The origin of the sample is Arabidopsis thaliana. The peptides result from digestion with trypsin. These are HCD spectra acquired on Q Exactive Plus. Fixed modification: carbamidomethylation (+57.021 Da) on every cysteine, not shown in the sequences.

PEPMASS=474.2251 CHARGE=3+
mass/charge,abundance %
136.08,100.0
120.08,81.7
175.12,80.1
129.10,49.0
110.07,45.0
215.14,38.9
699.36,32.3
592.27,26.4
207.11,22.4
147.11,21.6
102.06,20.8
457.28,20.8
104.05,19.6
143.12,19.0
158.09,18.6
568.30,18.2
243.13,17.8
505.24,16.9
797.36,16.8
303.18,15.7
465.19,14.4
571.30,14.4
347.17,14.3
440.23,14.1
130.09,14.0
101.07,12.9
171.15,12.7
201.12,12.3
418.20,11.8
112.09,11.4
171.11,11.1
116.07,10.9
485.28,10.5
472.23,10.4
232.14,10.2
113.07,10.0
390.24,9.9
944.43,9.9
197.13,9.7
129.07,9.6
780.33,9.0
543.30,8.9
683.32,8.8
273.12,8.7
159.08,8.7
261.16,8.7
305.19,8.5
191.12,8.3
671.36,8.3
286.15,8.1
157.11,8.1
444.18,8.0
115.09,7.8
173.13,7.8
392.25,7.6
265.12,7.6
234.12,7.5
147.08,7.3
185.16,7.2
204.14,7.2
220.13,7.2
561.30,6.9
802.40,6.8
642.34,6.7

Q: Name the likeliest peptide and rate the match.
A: LEYAFNDQHAGR
Confidence in the match: near certain
Other contenders: none close

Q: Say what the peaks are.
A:
y1+ 175.12
y2+ 232.14
y3+ 303.18
y4+ 440.23
y5+ 568.30
y6+ 683.32
y7+ 797.36
y8+ 944.43
b2+ 243.13
y1-H2O+ 157.11
y1-NH3+ 158.09
y3-NH3+ 286.15
y7-NH3+ 780.33
a2+ 215.14
internal-AG 129.07
immonium Q 101.07
immonium E 102.06
immonium H 110.07
immonium R-NH3 112.09
immonium F 120.08
immonium Y 136.08

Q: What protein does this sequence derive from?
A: Outer envelope protein 80, chloroplastic (OEP80, Q9C5J8), residues 712 to 723 (not unique: other genes encoding it, 2).

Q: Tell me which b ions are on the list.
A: b2.